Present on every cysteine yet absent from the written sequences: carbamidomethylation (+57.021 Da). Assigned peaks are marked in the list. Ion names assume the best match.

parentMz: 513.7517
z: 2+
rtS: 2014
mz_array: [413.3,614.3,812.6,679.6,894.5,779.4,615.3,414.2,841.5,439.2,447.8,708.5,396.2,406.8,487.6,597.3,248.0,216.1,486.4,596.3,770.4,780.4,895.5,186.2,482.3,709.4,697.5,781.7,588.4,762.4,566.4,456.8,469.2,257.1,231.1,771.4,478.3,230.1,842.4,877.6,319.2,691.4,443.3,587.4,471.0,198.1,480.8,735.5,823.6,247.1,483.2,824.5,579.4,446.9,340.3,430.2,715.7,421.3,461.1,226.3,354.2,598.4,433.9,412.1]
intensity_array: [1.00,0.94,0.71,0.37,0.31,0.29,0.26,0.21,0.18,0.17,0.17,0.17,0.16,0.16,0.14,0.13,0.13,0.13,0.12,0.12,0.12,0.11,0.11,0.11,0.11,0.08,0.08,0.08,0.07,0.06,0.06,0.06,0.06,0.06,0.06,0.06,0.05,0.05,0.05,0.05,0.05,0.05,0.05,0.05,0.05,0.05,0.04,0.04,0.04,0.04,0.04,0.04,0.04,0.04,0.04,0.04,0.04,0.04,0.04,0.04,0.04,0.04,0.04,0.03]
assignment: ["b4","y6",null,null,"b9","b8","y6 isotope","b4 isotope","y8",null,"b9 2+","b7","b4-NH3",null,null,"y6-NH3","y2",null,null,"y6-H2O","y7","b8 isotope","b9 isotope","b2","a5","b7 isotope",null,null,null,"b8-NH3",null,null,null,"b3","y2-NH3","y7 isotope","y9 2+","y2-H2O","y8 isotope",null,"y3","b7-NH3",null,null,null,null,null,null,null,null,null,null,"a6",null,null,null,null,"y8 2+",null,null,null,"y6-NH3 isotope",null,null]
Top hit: ANARPPTADN
ID confidence: 99%
Calculated mass: 1025.4890 Da | Explained intensity: 64% | Measured neutral mass: 1025.489 Da | Peptide ends: one end was not made by the enzyme

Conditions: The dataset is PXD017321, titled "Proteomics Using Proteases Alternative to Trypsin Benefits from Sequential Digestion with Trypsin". The sample analysed here came from Schizosaccharomyces pombe OY26. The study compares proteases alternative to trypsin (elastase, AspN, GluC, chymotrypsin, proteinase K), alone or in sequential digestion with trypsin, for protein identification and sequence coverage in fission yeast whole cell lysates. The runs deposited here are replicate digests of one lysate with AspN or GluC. Sample details: strain: oy26; material: whole cell lysate; extract: in-gel digest with GluC. The digest was prepared with Glu-C. Recorded with CID fragmentation (instrument: LTQ Orbitrap Elite). Fragment tolerance: 0.5 m/z.